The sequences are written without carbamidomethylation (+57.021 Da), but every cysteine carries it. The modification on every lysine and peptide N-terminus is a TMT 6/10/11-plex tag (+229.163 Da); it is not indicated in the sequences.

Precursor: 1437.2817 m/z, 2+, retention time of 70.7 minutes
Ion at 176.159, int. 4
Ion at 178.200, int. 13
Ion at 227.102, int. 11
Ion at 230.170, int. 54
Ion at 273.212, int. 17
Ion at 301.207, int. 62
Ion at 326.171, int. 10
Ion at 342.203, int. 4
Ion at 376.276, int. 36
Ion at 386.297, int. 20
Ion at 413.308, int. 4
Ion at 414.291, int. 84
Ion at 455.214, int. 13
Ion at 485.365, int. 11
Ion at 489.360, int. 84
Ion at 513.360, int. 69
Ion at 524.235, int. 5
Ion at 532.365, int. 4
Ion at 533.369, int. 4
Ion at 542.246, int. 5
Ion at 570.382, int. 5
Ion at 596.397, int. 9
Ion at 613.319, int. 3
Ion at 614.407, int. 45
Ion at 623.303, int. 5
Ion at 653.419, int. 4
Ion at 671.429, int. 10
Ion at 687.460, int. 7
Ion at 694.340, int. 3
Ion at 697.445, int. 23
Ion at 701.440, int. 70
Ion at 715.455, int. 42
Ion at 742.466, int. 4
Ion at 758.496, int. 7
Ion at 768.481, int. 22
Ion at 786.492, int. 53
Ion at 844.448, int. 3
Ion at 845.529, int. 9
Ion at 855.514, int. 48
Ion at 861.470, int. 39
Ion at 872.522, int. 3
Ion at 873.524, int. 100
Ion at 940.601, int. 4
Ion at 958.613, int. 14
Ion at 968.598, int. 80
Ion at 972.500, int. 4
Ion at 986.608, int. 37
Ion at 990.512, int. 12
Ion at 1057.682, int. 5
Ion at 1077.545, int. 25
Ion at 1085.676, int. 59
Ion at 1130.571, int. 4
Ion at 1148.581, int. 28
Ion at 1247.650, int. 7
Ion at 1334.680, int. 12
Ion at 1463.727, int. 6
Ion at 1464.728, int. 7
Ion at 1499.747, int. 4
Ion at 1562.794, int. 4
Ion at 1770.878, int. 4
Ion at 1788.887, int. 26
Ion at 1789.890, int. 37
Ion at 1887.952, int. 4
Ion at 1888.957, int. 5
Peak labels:
227.102  int PE
230.170  intact tag
273.212  a1
301.207  b1
326.171  int VPE
376.276  y1
386.297  a2
414.291  b2
455.214  int PEVE
485.365  a3
489.360  y2
513.360  b3
542.246  int PEVES
596.397  b4-H2O
614.407  b4
687.460  a5
697.445  b5-H2O
701.440  y4
715.455  b5
758.496  a6
768.481  b6-H2O
786.492  b6
844.448  y5-NH3
845.529  a7
855.514  b7-H2O
861.470  y5
873.524  b7
958.613  a8
968.598  b8-H2O
972.500  y6-H2O
986.608  b8
990.512  y6
1057.682  a9
1077.545  y7
1085.676  b9
1148.581  y8
1247.650  y9
1334.680  y10
1463.727  y11
1464.728  y11 isotope
1562.794  y12
1770.878  y14-H2O
1788.887  y14
1789.890  y14 isotope
1887.952  y15
1888.957  y15 isotope
Ranking:
1. AIVTTASLVPEVESVASECPDLK (confidence 99%)
Modifications: only the fixed ones; Theoretical neutral mass: 2872.5509 Da; Bonds covered: 20 of 22; Protein match: Acyl-coenzyme A synthetase ACSM1, mitochondrial (Acsm1, Q91VA0); Location: 157-179; Precursor neutral mass: 2872.549 Da; Residues the ladder does not order: P10-E11, P20-D21

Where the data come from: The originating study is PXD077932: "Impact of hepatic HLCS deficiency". The analysed material came from Mus musculus. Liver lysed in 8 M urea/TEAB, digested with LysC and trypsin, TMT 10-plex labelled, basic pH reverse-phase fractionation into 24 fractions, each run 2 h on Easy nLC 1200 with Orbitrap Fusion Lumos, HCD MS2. The sample: run type: fraction series; material: liver; genotype: Hlcs floxed; time: 24 h fasted; tmt mix: eGFP-injected control and iCre-injected Hlcs liver knockout; fraction: 3. Enzyme used for proteolysis: trypsin. Spectra were recorded on Orbitrap Fusion Lumos using HCD fragmentation.